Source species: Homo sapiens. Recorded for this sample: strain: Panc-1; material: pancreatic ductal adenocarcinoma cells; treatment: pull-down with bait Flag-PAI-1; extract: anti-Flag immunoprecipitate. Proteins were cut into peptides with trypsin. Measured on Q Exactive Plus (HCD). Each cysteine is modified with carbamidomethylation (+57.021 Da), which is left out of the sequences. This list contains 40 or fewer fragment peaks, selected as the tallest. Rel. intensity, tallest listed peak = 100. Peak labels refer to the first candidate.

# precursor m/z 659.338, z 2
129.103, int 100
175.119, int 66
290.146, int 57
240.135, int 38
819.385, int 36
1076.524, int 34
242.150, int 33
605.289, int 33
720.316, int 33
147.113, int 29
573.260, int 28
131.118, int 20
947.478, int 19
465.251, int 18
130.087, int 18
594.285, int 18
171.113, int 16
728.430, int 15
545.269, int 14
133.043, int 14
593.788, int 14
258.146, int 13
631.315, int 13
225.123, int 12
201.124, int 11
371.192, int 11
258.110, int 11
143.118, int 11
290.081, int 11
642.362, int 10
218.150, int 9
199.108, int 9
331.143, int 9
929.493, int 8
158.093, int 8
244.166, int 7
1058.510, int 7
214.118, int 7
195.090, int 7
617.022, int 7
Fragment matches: y1 at 175.12, y2 at 290.15, y5 at 605.29, y6 at 720.32, y7 at 819.39, y8 at 947.48, y9 at 1076.52, b2 at 242.15, b3 at 371.19, y1-NH3 at 158.09, y9-H2O at 1058.51, y10-H2O^2+ at 593.79, y10-NH3^2+ at 594.29, b2-NH3 at 225.12, int(SI) at 201.12, int(EK-H2O) at 240.14, int(QE) at 258.11, int(EK) at 258.15
Match: IQEKVDSIDDR
Assignment confidence: 99%
Other possibilities: none found
Elemental formula: C54H92N16O22
Calculated monoisotopic mass: 1316.6572 Da
Intensity explained: 55%
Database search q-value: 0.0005
Protein match: Spectrin beta chain, non-erythrocytic 1 (SPTBN1, Q01082)
Position in protein: 1246-1256
Species: Homo sapiens
Observed mass: 1316.661 Da
Stretches of unproven order: I1-Q2, S7-D9